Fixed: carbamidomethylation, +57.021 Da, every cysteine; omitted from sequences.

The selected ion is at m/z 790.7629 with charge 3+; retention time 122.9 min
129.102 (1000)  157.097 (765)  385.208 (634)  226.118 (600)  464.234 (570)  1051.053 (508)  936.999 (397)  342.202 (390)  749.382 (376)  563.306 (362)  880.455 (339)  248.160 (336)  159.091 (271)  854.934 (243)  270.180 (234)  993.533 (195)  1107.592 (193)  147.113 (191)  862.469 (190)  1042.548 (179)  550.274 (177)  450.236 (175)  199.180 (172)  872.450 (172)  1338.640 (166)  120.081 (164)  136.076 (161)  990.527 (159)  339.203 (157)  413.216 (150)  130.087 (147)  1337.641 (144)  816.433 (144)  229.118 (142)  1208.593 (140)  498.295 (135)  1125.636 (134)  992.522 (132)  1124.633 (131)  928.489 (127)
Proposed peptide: [+43.0058]-LIDLIQRTQQQQLWVSETK 85%
Modified residues: carbamylation on the N-terminus; Elemental formula: C104H172N30O33; Share of listed intensity explained: 75%; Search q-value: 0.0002; Protein match: Tight junction protein ZO-1-like isoform X1 (LOC113499368, A0A7E5W4N3); Protein positions: 833-851; Protein's organism: Trichoplusia ni
Interpreted peaks:
y1: 147.11
y2: 248.16
y4: 464.23
y5: 563.31
y6: 749.38
y7: 862.47
y8: 990.53
y13++: 816.43
y14++: 880.46
y15++: 937.00
y16++: 993.53
y17++: 1051.05
y18++: 1107.59
b1: 157.10
b2: 270.18
b3: 385.21
b4: 498.30
b9: 1124.63
y1-NH3: 130.09
y15-NH3++: 928.49
y17-NH3++: 1042.55
a1: 129.10
ID internal: 229.12
IDL internal: 342.20
W immonium: 159.09
b9 iso1: 1125.64

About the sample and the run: Derived from Trichoplusia ni. Experimental condition: strain: High Five cells; material: purified recombinant human UBR4/KCMF1/CALM1 complex with copurified insect proteins; extract: HisTrap affinity and size-exclusion purification. For digestion, trypsin was used. Acquisition details: instrument Orbitrap Exploris 480, fragmentation HCD.